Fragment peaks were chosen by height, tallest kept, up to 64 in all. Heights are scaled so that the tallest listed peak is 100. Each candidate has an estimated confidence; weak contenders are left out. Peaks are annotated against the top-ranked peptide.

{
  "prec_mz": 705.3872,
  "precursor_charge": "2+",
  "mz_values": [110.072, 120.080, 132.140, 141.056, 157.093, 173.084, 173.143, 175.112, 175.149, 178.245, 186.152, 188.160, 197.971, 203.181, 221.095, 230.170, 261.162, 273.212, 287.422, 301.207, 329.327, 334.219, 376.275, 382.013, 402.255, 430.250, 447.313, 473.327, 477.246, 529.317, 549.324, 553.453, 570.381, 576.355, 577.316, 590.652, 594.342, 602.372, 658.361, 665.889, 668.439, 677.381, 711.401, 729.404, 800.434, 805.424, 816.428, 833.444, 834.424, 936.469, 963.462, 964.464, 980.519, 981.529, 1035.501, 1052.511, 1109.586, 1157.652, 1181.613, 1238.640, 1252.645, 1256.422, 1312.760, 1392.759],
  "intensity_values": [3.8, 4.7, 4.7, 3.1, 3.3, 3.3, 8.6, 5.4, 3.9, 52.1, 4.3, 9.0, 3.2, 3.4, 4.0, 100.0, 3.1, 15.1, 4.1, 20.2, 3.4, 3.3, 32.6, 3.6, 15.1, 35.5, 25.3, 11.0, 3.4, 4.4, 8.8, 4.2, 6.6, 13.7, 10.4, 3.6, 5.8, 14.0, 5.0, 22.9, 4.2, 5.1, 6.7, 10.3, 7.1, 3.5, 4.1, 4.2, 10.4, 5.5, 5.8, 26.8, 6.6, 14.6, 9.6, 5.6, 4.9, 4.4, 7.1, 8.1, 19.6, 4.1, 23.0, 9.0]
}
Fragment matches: 376.275 = y1; 447.313 = y2; 576.355 = y3; 980.519 = y6; 301.207 = b1; 430.250 = b2; 577.316 = b3; 834.424 = b5; 963.462 = b6; 816.428 = y5-NH3; 273.212 = a1; 402.255 = a2; 549.324 = a3; 120.080 = imm F; 230.170 = tag ion
Match: (tmt)-AEFQEEAK(tmt)
Chance of being right: 0.99
Modifications: a TMT 6/10/11-plex tag on the N-terminus and a TMT 6/10/11-plex tag on K8
Chemical formula: C57[13C]8H102N12[15N]2O20
Precursor error: -0.4 ppm
Bond coverage: 6 of 7
Residues whose order the peaks leave open: Q4-E5

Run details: organism=Homo sapiens. The sample was digested using trypsin. Data were collected on Q Exactive.